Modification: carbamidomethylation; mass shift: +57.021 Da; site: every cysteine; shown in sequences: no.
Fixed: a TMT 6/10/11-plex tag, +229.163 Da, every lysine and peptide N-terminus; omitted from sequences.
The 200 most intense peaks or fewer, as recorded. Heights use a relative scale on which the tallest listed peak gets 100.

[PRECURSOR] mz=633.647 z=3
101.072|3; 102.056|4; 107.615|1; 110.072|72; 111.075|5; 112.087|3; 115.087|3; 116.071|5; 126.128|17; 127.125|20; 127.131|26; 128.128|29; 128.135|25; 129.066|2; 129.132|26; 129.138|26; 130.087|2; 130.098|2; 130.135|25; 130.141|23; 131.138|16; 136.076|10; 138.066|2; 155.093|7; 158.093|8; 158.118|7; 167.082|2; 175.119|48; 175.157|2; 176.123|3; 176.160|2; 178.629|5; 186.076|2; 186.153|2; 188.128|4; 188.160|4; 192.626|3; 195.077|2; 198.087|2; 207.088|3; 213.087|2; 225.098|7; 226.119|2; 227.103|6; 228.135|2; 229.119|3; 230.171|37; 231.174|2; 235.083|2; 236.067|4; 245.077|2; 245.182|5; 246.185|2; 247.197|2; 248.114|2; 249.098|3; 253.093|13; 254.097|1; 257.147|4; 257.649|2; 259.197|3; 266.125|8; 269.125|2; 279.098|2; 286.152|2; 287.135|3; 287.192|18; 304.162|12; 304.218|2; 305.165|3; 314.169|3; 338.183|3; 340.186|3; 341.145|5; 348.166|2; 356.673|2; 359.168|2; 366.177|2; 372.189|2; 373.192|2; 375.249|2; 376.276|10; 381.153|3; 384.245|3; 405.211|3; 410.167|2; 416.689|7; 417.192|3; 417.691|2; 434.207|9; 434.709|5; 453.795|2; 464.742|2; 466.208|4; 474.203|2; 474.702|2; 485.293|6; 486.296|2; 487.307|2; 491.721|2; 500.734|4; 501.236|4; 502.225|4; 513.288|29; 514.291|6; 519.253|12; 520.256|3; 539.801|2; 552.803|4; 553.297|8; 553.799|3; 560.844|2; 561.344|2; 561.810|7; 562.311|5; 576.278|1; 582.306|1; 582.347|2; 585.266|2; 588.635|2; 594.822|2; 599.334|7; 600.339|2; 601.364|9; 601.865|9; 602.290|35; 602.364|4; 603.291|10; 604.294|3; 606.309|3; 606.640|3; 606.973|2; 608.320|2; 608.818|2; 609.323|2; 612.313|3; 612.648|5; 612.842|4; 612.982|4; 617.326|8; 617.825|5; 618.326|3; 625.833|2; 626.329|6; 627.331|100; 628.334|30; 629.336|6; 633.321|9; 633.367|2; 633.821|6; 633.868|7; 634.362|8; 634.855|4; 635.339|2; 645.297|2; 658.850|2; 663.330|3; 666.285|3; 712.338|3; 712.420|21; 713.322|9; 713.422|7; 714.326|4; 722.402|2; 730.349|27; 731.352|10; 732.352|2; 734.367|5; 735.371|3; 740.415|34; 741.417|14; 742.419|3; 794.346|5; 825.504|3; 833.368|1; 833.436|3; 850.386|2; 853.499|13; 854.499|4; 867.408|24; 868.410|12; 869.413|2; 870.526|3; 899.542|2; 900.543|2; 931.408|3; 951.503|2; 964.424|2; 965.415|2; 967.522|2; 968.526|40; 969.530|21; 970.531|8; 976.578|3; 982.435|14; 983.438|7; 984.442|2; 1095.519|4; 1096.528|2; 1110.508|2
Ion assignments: 101.07 [immonium Q], 102.06 [immonium E], 110.07 [immonium H], 111.08 [immonium H 13C], 112.09 [immonium R-NH3], 126.13 [reporter], 127.13 [reporter], 127.13 [reporter], 128.13 [reporter], 128.14 [reporter], 129.13 [reporter], 129.14 [reporter], 130.14 [reporter], 130.14 [reporter], 131.14 [reporter], 158.09 [y(1)-NH3], 175.12 [y(1)], 176.12 [y(1) 13C], 225.10 [internal DH-CO], 227.10 [internal PE], 228.14 [internal NL], 229.12 [internal LD], 230.17 [tag ion], 231.17 [tag ion 13C], 253.09 [internal DH], 254.10 [internal DH 13C], 259.20 [a(1)], 266.13 [internal HQ], 286.15 [y(2)-H2O], 287.14 [y(2)-NH3], 287.19 [b(1)], 304.16 [y(2)], 305.17 [y(2) 13C], 341.15 [internal PEN], 366.18 [internal LDH], 381.15 [internal DHQ], 384.25 [b(2)], 405.21 [y(3)], 434.21 [y(7)-CH4SO^2+], 434.71 [y(7)-CH4SO^2+ 13C], 466.21 [y(7)^2+], 485.29 [a(3)], 486.30 [a(3) 13C], 502.23 [y(4)-NH3], 513.29 [b(3)], 514.29 [b(3) 13C], 519.25 [y(4)], 520.26 [y(4) 13C], 553.30 [b(8)^2+], 553.80 [b(8)^2+ 13C], 599.33 [a(4)], 600.34 [a(4) 13C], 602.29 [y(5)-CH4SO], 603.29 [y(5)-CH4SO 13C], 604.29 [y(5)-CH4SO 13C2], 608.32 [b(9)-H2O^2+], 608.82 [b(9)-NH3^2+], 609.32 [b(4)-H2O], 612.31 [precursor-CH4SO^3+], 612.65 [precursor-CH4SO^3+ 13C], 612.98 [precursor-CH4SO^3+ 13C2], 617.33 [b(9)^2+], 617.83 [b(9)^2+ 13C], 618.33 [b(9)^2+ 13C2], 627.33 [b(4)], 628.33 [b(4) 13C], 629.34 [b(4) 13C2], 666.29 [y(5)], 712.42 [a(5)], 713.42 [a(5) 13C], 722.40 [b(5)-H2O], 730.35 [y(6)-CH4SO], 731.35 [y(6)-CH4SO 13C], 732.35 [y(6)-CH4SO 13C2], 740.42 [b(5)], 741.42 [b(5) 13C], 742.42 [b(5) 13C2], 794.35 [y(6)], 825.50 [a(6)], 853.50 [b(6)], 854.50 [b(6) 13C], 867.41 [y(7)-CH4SO], 868.41 [y(7)-CH4SO 13C], 869.41 [y(7)-CH4SO 13C2], 931.41 [y(7)], 951.50 [b(7)-NH3], 968.53 [b(7)], 969.53 [b(7) 13C], 970.53 [b(7) 13C2], 982.44 [y(8)-CH4SO], 983.44 [y(8)-CH4SO 13C], 984.44 [y(8)-CH4SO 13C2], 1095.52 [y(9)-CH4SO], 1096.53 [y(9)-CH4SO 13C]
Best candidate: GPENLLDHQM[Oxidation]NTER, probability 99%
Calculated mass: 1897.9155 Da
Matched intensity: 77%
Cleavages seen: 13 of 13
Protein match: Melanoma inhibitory activity protein 2 (Mia2, Q91ZV0)
Residues: 1156-1169
Protein's organism: Mus musculus

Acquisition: The origin of the sample is Mus musculus. Experimental condition: strain: C57BL/6 background; material: tibialis anterior muscle; health: mixed: healthy and Duchenne muscular dystrophy models; time: 16 weeks of age; multiplexed genotypes: wild type, mdx, mdx52 (3 mice each); fraction: IEF fraction 55. Proteins were cut into peptides with trypsin. Instrument used: Q Exactive. Fragmentation used: HCD.